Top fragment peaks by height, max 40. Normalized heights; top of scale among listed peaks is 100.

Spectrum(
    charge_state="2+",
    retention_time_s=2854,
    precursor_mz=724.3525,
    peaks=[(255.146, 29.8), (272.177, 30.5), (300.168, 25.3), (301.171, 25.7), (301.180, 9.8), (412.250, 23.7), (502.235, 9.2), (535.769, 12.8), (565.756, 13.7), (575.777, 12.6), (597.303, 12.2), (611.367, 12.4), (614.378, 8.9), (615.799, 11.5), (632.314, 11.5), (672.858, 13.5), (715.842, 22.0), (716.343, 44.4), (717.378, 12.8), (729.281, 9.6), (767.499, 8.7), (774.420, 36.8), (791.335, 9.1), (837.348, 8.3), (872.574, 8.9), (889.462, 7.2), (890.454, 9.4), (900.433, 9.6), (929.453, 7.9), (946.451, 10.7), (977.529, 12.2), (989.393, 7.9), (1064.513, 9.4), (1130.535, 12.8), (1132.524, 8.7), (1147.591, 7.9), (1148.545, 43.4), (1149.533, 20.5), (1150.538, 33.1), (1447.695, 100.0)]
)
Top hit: WLSDGDYTVVHR (90%)
Modified residues: none
Cleavages seen: 5 of 11
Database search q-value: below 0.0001
From protein: GCN5-related N-acetyltransferase (Fjoh_4884, A5FA95)
Neutral mass: 1446.690 Da
Order not fixed by the main ion series: W1-L2, S3-D4, T8-R12
Fragment ions: 611.37 y5; 774.42 y6; 889.46 y7; 1148.55 y10; 300.17 b2; 502.24 b4; 837.35 b7; 929.45 y8-NH3; 1130.54 y10-H2O; 272.18 a2; 715.84 p-NH3++

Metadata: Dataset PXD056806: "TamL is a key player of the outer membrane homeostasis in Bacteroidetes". The sample was obtained from Flavobacterium johnsoniae. Conditions of this sample: medium: CYE medium. The proteins had been digested by trypsin. Measurements were performed with timsTOF Pro as the instrument.